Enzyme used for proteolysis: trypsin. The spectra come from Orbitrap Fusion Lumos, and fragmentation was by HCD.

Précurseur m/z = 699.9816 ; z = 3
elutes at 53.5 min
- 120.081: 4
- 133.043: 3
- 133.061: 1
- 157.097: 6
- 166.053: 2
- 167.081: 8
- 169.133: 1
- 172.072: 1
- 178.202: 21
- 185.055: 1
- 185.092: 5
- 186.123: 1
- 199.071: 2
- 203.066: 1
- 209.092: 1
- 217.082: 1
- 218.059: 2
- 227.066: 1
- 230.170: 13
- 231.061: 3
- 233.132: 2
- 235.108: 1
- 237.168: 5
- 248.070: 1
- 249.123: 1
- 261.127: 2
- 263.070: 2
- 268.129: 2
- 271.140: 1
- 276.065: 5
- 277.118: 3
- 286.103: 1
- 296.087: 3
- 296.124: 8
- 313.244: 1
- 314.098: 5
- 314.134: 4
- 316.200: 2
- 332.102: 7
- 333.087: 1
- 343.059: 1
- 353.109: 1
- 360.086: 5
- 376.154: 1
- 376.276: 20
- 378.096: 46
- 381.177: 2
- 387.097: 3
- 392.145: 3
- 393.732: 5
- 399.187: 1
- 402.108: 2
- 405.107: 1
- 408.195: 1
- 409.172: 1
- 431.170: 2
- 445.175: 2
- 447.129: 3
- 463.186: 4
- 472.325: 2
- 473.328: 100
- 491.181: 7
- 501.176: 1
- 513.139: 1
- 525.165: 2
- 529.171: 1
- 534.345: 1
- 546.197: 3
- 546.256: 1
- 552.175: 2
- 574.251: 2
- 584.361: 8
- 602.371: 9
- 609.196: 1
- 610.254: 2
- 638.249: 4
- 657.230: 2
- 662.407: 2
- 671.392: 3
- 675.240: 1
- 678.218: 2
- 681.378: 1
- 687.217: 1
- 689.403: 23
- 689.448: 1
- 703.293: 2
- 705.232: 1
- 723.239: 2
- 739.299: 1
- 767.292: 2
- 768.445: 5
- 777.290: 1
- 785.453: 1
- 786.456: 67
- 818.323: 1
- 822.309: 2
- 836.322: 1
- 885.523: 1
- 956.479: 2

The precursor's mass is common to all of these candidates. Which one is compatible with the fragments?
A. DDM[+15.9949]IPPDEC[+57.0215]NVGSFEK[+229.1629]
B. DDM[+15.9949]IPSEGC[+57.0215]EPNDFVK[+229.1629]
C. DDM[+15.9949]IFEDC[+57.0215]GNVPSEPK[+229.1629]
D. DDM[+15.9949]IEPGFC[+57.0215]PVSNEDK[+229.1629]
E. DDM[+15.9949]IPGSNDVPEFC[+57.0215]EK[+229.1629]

Selected: C, DDM[+15.9949]IFEDC[+57.0215]GNVPSEPK[+229.1629]. Matches (b and y ions) = 4 for A, 4 for B, 13 for C, 4 for D and 4 for E.

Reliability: 99%
Peaks accounted for:
  376.276 y_1+
  473.328 y_2+
  237.168 y_2++
  602.371 y_3+
  689.403 y_4+
  786.456 y_5+
  393.732 y_5++
  885.523 y_6+
  231.061 b_2+
  378.096 b_3+
  491.181 b_4+
  638.249 b_5+
  767.292 b_6+
  584.361 y_3-H2O+
  671.392 y_4-H2O+
  768.445 y_5-H2O+
  314.098 b_3-CH4SO+
  360.086 b_3-H2O+
  574.251 b_5-CH4SO+
  703.293 b_6-CH4SO+
  818.323 b_7-CH4SO+
  203.066 a_2+
  463.186 a_4+
  610.254 a_5+
  739.299 a_6+
  157.097 int PS-CO
  167.081 int PS-H2O
  172.072 int GN
  185.092 int PS
  199.071 int SE-H2O
  217.082 int SE
  218.059 int C[+57.0215]G
  233.132 int M[+15.9949]I-CO
  248.070 int DC[+57.0215]-CO
  249.123 int FE-CO
  261.127 int M[+15.9949]I
  263.070 int DM[+15.9949]
  271.140 int GNV
  276.065 int DC[+57.0215]
  277.118 int FE
  296.124 int PSE-H2O
  314.134 int PSE
  332.102 int C[+57.0215]GN
  333.087 int DC[+57.0215]G
  376.154 int DM[+15.9949]I
  387.097 int EDC[+57.0215]-H2O
  392.145 int FED
  405.107 int EDC[+57.0215]
  408.195 int M[+15.9949]IF
  431.170 int C[+57.0215]GNV
  447.129 int DC[+57.0215]GN
  552.175 int FEDC[+57.0215]
  120.081 Imm-F
  133.043 Imm-C(cam)
  230.170 intact tag